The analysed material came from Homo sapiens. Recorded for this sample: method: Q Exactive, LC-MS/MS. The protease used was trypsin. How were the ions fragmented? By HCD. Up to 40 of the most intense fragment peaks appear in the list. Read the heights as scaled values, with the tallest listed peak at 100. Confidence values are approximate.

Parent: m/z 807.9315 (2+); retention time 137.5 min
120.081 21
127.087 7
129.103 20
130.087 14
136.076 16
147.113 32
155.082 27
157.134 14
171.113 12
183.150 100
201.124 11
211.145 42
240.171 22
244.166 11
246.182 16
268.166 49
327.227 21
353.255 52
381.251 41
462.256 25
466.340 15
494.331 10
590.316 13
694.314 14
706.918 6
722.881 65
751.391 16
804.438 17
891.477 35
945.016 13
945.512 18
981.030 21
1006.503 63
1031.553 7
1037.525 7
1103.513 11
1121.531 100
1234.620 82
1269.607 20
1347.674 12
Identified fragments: y1 147.113; y2 246.182; y4 462.256; y5 590.316; y7 804.438; y8 891.477; y9 1006.503; y10 1121.531; y11 1234.620; y13^2+ 722.881; y14^2+ 751.391; b2 171.113; b3 268.166; b4 381.251; b5 494.331; y1-H2O 129.103; y1-NH3 130.087; y10-H2O 1103.513; a3 240.171; a4 353.255; a5 466.340; internal GP-CO 127.087; internal GP 155.082; internal PI-CO 183.150; internal PI 211.145
Best candidate: IGPILDN[+0.9840]STLQSEVK [secure]
Mods: deamidation on N7
Molecular formula: C70H119N17O26
Theoretical neutral mass: 1613.8512 Da
Error: -1.7 ppm
Explained intensity: 81%
Bonds covered: 12 of 14
Organism: Homo sapiens
Neutral mass: 1613.848 Da
Residues the ladder does not order: T9-L10, S12-E13